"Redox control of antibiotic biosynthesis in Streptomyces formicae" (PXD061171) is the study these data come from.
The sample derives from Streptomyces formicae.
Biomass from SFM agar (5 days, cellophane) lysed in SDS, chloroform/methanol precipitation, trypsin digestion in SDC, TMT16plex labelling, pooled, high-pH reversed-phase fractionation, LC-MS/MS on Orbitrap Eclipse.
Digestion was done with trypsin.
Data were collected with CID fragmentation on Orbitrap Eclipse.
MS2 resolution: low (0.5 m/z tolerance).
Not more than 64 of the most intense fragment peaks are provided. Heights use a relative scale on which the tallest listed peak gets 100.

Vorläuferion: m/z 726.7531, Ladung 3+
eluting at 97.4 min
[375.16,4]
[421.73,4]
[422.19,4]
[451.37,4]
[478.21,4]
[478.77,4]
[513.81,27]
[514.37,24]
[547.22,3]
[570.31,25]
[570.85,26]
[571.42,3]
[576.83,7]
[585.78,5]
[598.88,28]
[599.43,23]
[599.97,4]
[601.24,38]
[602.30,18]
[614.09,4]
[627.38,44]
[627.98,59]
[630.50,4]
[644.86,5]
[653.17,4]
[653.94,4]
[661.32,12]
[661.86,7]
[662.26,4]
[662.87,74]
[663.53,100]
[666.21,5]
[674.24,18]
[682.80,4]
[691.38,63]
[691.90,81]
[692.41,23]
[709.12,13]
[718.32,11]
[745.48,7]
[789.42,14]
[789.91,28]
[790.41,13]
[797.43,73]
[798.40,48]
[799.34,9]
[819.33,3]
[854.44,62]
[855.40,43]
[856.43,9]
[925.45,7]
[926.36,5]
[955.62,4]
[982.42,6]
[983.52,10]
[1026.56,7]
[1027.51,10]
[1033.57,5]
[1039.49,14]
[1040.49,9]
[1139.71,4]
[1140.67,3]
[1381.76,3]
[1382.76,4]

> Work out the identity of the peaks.
375.16 → y3
601.24 → y5
797.43 → y7
854.44 → y8
925.45 → y9
982.42 → y10
1039.49 → y11
576.83 → y12(2+)
630.50 → b3
745.48 → b4
955.62 → b6
1026.56 → b7
513.81 → b7(2+)
1139.71 → b8
570.31 → b8(2+)
598.88 → b9(2+)
627.38 → b10(2+)
662.87 → b11(2+)
1381.76 → b12
691.90 → b12(2+)
789.91 → b14(2+)
653.94 → b11-18(2+)
602.30 → y5 13C
798.40 → y7 13C
855.40 → y8 13C
1040.49 → y11 13C
1140.67 → b8 13C

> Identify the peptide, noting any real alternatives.
(+304.21)-LLVDPLALGGAGPVPEAER, 99%

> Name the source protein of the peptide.
Peptidase (KY5_1083, A0A291Q2Y9), residues 58 to 76.

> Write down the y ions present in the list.
y3, y5, y7, y8, y9, y10, y11 and y12.

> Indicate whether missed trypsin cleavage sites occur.
There are none.